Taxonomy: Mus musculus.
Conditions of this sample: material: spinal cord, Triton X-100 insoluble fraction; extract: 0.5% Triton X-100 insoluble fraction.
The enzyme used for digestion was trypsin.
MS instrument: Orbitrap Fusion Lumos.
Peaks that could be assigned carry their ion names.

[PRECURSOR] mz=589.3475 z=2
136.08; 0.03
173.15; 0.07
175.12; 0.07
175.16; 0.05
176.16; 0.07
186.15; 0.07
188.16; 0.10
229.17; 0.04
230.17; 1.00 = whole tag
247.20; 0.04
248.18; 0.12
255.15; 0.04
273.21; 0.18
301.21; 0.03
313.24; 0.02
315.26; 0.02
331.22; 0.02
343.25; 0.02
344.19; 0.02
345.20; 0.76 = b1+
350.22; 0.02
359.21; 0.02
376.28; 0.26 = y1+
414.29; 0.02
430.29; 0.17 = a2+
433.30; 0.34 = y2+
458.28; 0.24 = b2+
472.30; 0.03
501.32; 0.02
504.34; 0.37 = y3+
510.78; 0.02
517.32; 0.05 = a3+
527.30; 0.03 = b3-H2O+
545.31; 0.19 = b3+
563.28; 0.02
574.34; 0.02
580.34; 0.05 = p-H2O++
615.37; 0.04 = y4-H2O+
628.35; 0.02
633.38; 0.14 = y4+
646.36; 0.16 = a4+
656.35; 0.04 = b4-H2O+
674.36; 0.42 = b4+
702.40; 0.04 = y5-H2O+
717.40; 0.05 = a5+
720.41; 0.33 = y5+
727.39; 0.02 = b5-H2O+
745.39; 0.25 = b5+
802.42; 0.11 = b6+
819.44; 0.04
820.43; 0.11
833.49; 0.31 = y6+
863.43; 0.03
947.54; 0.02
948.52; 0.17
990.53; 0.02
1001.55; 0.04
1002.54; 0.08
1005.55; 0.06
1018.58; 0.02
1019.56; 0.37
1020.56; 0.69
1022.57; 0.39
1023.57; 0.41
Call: (+229.16)-DLSEAGK(+229.16), probability 0.99
Modified residues: a TMT 6/10/11-plex tag on the N-terminus and a TMT 6/10/11-plex tag on K7
Chemical formula: C45[13C]8H90N10[15N]2O17
Calculated monoisotopic mass: 1176.6756 Da
Precursor error: +4.1 ppm
Bonds covered: 6 of 6
Protein: IQ motif and SEC7 domain-containing protein 1 (Iqsec1, Q8R0S2)
Location: 926-932
Organism: Mus musculus
Precursor neutral mass: 1176.680 Da